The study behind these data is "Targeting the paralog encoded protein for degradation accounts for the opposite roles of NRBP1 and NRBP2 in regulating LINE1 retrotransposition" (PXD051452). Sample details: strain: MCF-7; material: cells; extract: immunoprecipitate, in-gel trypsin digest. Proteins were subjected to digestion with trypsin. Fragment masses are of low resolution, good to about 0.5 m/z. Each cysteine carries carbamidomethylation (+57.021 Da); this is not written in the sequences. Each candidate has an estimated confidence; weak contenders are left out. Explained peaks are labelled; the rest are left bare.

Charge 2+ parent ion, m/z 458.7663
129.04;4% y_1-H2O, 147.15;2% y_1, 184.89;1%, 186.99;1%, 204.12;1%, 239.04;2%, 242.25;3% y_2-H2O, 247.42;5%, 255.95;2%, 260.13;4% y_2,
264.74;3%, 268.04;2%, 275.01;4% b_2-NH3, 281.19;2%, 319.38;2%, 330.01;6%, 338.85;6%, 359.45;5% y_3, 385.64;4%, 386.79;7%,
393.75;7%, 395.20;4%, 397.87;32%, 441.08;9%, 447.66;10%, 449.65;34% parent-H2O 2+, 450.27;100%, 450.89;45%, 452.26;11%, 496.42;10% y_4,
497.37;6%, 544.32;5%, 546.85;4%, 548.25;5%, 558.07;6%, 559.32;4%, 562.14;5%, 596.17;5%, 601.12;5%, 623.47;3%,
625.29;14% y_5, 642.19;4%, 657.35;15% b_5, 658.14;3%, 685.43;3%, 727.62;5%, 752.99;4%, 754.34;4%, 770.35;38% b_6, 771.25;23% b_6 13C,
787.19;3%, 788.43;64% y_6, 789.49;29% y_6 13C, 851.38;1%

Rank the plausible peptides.
KYEHVLK
Match confidence: 99%

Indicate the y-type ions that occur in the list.
y1, y2, y3, y4, y5 and y6.